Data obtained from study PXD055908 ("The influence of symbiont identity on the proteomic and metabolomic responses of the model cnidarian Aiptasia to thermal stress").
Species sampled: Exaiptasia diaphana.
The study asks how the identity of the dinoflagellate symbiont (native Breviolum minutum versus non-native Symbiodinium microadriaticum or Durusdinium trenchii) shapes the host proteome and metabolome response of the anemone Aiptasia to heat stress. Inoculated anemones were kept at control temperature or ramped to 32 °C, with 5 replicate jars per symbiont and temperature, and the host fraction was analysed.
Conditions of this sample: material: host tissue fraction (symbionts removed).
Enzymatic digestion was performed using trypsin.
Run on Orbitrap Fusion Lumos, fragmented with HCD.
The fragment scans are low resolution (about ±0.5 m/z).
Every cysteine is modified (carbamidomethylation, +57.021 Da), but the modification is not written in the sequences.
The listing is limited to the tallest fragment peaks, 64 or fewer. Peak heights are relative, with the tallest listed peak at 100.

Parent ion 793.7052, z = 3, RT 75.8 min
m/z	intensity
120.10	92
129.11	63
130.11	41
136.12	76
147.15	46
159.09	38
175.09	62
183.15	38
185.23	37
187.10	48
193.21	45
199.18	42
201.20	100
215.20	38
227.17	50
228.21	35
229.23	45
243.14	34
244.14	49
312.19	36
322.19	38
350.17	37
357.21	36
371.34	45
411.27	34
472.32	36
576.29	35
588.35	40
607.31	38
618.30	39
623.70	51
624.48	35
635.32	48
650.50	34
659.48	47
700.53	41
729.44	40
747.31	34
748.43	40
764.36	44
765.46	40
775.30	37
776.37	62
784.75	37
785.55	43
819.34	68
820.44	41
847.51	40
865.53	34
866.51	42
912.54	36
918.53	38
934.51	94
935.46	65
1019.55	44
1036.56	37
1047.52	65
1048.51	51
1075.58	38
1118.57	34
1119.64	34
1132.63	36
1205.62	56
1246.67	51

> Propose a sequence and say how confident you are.
DIENYEPDVVSALDCANDVLK [99%]

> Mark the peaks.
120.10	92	n/a
129.11	63	y1-H2O
130.11	41	n/a
136.12	76	imm Y
147.15	46	y1
159.09	38	n/a
175.09	62	n/a
183.15	38	n/a
185.23	37	n/a
187.10	48	n/a
193.21	45	n/a
199.18	42	n/a
201.20	100	a2
215.20	38	n/a
227.17	50	n/a
228.21	35	n/a
229.23	45	b2
243.14	34	n/a
244.14	49	n/a
312.19	36	n/a
322.19	38	n/a
350.17	37	n/a
357.21	36	n/a
371.34	45	n/a
411.27	34	n/a
472.32	36	b4
576.29	35	n/a
588.35	40	y5
607.31	38	n/a
618.30	39	n/a
623.70	51	n/a
624.48	35	n/a
635.32	48	b5
650.50	34	n/a
659.48	47	y6
700.53	41	n/a
729.44	40	n/a
747.31	34	n/a
748.43	40	n/a
764.36	44	b6
765.46	40	n/a
775.30	37	n/a
776.37	62	n/a
784.75	37	n/a
785.55	43	n/a
819.34	68	y7
820.44	41	y7 13C
847.51	40	n/a
865.53	34	n/a
866.51	42	n/a
912.54	36	n/a
918.53	38	n/a
934.51	94	y8
935.46	65	y8 13C
1019.55	44	n/a
1036.56	37	n/a
1047.52	65	y9
1048.51	51	y9 13C
1075.58	38	b9
1118.57	34	y10
1119.64	34	n/a
1132.63	36	y20(2+)
1205.62	56	y11
1246.67	51	n/a

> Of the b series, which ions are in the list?
b2, b4, b5, b6 and b9.